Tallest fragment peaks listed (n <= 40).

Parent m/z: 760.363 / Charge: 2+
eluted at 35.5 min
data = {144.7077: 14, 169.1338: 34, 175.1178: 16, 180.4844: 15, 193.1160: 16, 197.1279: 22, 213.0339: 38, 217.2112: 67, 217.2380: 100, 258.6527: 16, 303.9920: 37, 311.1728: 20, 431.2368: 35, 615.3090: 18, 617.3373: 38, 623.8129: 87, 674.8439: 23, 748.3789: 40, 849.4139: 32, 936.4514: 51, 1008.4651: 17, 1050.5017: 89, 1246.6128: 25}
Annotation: 169.1338: internal PV-CO | 175.1178: y1 | 197.1279: internal PV | 311.1728: internal PVN | 431.2368: y4 | 615.3090: y12-NH3++ | 617.3373: y6 | 623.8129: y12++ | 748.3789: y7 | 849.4139: y8 | 936.4514: y9 | 1050.5017: y10 | 1246.6128: y12
Best hit: GDTPVNSTMSVGQAR
ID confidence: 0.99
Modifications: none
Elemental formula: C60H102N20O24S
Share of listed intensity explained: 60%
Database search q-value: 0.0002
Species: Danio rerio
Residues the ladder does not order: G1-T3, P4-V5, S10-V11, G12-A14

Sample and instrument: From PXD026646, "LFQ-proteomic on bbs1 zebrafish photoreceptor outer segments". Sample origin: Danio rerio. Outer segments isolated from dissected retinae, sucrose gradient enrichment, iST kit digestion (trypsin), iRT spike-in; nanoLC C18 (M-Class) on Q Exactive HF-X, DDA top20 HCD, label-free quantification. The sample: material: photoreceptor outer segments (retina); genotype: bbs1 knockout; time: adult, 5 months; extract: sucrose gradient enriched outer segments. The protein sample was treated with trypsin for digestion. Peptide fragmentation: HCD.